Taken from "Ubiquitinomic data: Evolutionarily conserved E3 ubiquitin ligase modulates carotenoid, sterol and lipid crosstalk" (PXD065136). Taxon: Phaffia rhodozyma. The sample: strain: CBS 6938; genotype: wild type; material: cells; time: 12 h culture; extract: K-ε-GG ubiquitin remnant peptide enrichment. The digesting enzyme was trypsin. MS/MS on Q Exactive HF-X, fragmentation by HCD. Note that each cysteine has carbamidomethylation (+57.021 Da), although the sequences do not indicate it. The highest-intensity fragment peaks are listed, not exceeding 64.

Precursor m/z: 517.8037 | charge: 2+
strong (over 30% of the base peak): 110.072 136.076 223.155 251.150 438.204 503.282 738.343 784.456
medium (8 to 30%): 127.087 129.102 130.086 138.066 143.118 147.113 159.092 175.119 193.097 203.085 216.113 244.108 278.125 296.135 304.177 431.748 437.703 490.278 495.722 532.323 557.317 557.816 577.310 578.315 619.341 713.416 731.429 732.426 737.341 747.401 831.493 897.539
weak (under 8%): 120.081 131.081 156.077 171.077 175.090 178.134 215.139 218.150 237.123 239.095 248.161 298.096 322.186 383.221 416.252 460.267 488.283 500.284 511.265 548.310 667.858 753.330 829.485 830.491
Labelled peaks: y1+ +K at 147.113 | y2+ +A at 218.150 | y5+ +PST at 503.282 | y7+ +PL at 713.416 | y8+ +A at 784.456 | y9+ +I at 897.539 | b2+ +HI at 251.150 | b3+ +A at 322.186 | b5+ +PL at 532.323 | y1-H2O+ at 129.102 | y1-NH3+ at 130.086 | b3-H2O+ at 304.177 | a2+ at 223.155 | H immonium at 110.072
Candidate peptides:
- HIAPLPSTAK - high
Elemental formula: C47H79N13O13 | Monoisotopic mass: 1033.5920 Da | Backbone bonds with an ion: 6 of 9 | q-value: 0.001 | Precursor neutral mass: 1033.593 Da | Cleavage: one end was not made by the enzyme | Order not fixed by the main ion series: P4-L5, P6-T8